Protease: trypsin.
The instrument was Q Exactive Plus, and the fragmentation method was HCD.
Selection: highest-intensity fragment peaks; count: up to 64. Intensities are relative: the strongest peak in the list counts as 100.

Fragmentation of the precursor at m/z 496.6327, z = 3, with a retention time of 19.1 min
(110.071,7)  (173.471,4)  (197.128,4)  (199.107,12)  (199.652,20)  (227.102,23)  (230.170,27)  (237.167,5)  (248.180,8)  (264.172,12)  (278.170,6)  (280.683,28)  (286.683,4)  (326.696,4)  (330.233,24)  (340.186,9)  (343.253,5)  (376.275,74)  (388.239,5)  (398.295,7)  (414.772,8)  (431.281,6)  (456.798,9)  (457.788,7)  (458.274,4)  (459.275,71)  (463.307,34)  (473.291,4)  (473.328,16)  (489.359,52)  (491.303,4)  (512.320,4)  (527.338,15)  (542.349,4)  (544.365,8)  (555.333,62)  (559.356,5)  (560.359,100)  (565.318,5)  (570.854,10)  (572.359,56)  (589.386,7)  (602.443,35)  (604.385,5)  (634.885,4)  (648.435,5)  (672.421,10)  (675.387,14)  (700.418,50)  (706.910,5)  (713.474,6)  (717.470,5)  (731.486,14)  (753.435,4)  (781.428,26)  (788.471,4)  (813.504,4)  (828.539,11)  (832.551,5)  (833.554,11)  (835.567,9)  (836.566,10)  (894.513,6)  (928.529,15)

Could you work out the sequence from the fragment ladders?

The precursor, m/z 496.6327 with charge state 3+, has neutral mass 1486.876 Da.

y ions, from the C-terminus, starting at water plus a proton (19.018):
y1 376.275: +357.257 = K(+229.16)
y2 463.307: +87.032 = S
y3 560.359: +97.052 = P
y4 675.387: +115.028 = D
y5 788.471: +113.084 = L/I
Last y ion to MH+: 699.41 = an unresolved gap

b series (read from the N-terminus; start 1.007, a proton):
b2 388.239: +387.232 = possibly A + S, or G + T, after taking off the terminal +229.16 (order not shown)
b3 459.275: +71.036 = A
b4 572.359: +113.084 = L/I
b5 700.418: +128.059 = Q
b6 813.504: +113.086 = L/I
b7 928.529: +115.025 = D
Spacing between the final b ion and MH+ minus water: 541.34 = an unresolved gap

So far the sequence reads [387.232]ALQLDPSK[TMT6plex], with masses in place of the unread parts. Read L as L or I.

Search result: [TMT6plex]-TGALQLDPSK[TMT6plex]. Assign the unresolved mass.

[TMT6plex]-TG weighs 387.232, for the gap of 387.232.
Its calculated mass is 1486.876 Da, and the precursor gives 1486.876.

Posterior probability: 0.99
Fragment assignments:
tag ion: 230.170
y_3^2: 280.683
y_1: 376.275
b_2: 388.239
a_3: 431.281
b_3: 459.275
y_2: 463.307
y_3-18: 542.349
a_4: 544.365
y_3: 560.359
b_4: 572.359
a_5: 672.421
y_4: 675.387
b_5: 700.418
y_5: 788.471
b_6: 813.504
b_7: 928.529